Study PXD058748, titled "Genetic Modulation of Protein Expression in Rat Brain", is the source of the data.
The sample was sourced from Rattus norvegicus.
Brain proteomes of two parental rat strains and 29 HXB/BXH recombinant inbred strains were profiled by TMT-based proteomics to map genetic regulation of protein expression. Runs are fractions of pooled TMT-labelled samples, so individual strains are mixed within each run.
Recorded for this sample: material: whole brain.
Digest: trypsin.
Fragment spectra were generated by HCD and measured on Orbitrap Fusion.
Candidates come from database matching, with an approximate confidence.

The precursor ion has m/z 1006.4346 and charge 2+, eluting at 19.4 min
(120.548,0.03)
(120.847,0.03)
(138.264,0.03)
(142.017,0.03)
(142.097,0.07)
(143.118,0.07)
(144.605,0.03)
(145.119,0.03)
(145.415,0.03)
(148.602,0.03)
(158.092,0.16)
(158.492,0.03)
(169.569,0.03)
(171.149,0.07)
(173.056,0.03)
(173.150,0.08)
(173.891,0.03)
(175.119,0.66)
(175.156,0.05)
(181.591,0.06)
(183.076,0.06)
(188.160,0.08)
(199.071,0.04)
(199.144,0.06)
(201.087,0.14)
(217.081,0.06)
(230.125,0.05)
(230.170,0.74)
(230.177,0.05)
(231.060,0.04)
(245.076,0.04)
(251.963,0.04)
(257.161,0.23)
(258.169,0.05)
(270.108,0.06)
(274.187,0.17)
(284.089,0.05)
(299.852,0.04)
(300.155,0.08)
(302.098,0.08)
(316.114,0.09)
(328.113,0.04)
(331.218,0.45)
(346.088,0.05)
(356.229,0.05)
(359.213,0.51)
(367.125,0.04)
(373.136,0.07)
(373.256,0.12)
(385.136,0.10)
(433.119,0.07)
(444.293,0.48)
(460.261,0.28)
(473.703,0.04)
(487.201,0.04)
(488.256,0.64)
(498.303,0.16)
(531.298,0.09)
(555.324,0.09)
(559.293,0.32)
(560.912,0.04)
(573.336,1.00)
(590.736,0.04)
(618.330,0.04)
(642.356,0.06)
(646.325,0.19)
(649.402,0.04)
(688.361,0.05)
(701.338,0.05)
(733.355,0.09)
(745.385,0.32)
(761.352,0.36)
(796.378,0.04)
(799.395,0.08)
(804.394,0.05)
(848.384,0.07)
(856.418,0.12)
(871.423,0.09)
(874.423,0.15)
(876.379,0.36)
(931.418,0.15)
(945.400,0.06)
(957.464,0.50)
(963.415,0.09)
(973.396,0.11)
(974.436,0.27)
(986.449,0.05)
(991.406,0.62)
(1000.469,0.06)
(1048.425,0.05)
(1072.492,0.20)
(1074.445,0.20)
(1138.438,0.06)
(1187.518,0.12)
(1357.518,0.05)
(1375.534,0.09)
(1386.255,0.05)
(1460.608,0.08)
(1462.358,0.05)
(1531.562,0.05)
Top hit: (+229.16)-EEASDDDM(+15.99)EGDEAVVR - 99%
Modifications: a TMT 6/10/11-plex tag on the N-terminus and oxidation on M8 | Molecular formula: C76[13C]4H127N20[15N]O37S | Theoretical neutral mass: 2010.8527 Da | Precursor mass error: +1.0 ppm | Share of listed intensity explained: 81% | Bonds covered: 15 of 15 | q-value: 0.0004 | Order not fixed by the main ion series: none
Peaks accounted for: 175.119 is y1 | 274.187 is y2 | 373.256 is y3 | 444.293 is y4 | 573.336 is y5 | 688.361 is y6 | 745.385 is y7 | 874.423 is y8 | 359.213 is b1 | 488.256 is b2 | 559.293 is b3 | 646.325 is b4 | 761.352 is b5 | 876.379 is b6 | 991.406 is b7 | 1138.438 is b8 | 158.092 is y1-NH3 | 257.161 is y2-NH3 | 356.229 is y3-NH3 | 555.324 is y5-H2O | 856.418 is y8-H2O | 957.464 is y9-CH4SO | 1072.492 is y10-CH4SO | 1187.518 is y11-CH4SO | 1460.608 is y14-CH4SO | 973.396 is b7-H2O | 1074.445 is b8-CH4SO | 1375.534 is b11-CH4SO | 331.218 is a1 | 460.261 is a2 | 531.298 is a3 | 618.330 is a4 | 733.355 is a5 | 848.384 is a6 | 963.415 is a7 | 974.436 is parent-CH4SO^2 | 171.149 is internal VV-CO | 173.056 is internal GD | 183.076 is internal EA-H2O | 199.144 is internal VV | 201.087 is internal EA | 217.081 is internal DE-CO | 231.060 is internal DD | 245.076 is internal DE | 284.089 is internal EGD-H2O | 300.155 is internal EAV | 302.098 is internal EGD | 316.114 is internal DEA | 346.088 is internal DDD | 373.136 is internal GDEA | 433.119 is internal SDDD | 230.170 is whole tag